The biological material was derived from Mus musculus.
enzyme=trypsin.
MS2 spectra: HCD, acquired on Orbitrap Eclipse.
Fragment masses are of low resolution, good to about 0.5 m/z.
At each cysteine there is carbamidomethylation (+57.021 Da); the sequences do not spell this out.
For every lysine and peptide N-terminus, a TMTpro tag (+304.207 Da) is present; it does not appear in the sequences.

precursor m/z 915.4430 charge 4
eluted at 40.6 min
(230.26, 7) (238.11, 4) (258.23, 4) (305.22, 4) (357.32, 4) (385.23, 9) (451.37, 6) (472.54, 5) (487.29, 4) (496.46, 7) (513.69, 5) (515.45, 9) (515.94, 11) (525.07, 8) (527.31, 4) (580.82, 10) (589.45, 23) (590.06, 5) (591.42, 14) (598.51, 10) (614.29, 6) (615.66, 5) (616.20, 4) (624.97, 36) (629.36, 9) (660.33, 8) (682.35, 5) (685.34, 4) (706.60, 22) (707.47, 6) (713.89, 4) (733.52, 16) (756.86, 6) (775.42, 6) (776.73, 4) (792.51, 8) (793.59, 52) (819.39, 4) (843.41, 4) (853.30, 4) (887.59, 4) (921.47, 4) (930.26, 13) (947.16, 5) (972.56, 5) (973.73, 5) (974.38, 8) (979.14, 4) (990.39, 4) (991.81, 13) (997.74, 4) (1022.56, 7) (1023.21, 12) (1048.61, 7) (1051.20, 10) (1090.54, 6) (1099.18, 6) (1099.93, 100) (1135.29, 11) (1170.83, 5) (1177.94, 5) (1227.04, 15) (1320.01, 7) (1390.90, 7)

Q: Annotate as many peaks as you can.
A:
451.37,y1 +K
598.51,y2 +F
1227.04,y8
974.38,y15(2+)
1051.20,y17(2+) +GP
1099.93,y18(2+) +P
733.52,y18(3+)
1135.29,y19(2+) +A
1170.83,y20(2+) +A
591.42,b3 +NTA
706.60,b4 +D
793.59,b5 +S
991.81,b7 +PT
1048.61,b8 +G
525.07,b8(2+)
1177.94,b9 +E
589.45,b9(2+)
624.97,b10(2+) +A
1320.01,b11 +A
1390.90,b12 +A
973.73,b7-H2O
707.47,b4+i

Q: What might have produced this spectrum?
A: NTADSPTGEAAAAPGPSSSACLDAGRNDDFK
Conf.: high

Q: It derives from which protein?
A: NHS-like protein 2 (Nhsl2, B1AXH1), residues 1141 to 1171.

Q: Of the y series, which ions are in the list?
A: y1, y2, y8, y15, y17, y18, y19 and y20.

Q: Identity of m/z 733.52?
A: mz=733.52; ion=y18(3+); description=the last 18 residues (PGPSSSACLDAGRNDDFK), charge 3+